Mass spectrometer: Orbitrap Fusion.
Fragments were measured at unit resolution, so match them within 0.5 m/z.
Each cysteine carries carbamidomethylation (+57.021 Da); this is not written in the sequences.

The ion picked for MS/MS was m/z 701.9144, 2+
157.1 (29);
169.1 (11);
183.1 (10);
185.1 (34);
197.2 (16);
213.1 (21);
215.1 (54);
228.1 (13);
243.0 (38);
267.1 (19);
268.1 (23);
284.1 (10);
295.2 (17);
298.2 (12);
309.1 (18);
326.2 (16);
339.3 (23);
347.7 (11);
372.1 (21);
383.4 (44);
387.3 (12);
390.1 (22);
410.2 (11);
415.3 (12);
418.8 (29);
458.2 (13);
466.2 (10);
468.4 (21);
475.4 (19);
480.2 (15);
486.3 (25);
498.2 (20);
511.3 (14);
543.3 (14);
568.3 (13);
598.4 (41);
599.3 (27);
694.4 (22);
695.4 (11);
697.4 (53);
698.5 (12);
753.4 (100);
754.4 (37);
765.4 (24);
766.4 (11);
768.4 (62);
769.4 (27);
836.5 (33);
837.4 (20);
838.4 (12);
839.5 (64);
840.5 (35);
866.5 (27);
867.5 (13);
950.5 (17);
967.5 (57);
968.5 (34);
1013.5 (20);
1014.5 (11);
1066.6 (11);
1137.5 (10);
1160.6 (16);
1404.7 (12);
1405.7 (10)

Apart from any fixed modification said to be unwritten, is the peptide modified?
Yes. Modification(s): a heavy SILAC label on K12.

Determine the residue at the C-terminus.
Lysine (K)

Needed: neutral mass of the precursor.
1401.814 Da, the result of (m/z minus 1.00728) times 2.

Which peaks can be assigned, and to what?
- y2, 268.1
- y3, 339.3
- y4, 486.3
- y5, 543.3
- y7, 753.4
- y8, 866.5
- y9, 1013.5
- y10, 1160.6
- b2, 243.0
- b3, 390.1
- b3-H2O, 372.1
- a2, 215.1
- y7 isotope, 754.4
- y8 isotope, 867.5
- y9 isotope, 1014.5

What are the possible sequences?
ELFFLPLGFALK(+8)
Confidence: secure, 99%
Alternative assignments: none found

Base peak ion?
m/z 753.4: y7, the last 7 residues (PLGFALK), charge 1+.

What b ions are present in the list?
b2 and b3.

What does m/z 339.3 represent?
m/z 339.3 is y3: the last 3 residues (ALK), charge 1+.

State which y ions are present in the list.
y2, y3, y4, y5, y7, y8, y9 and y10.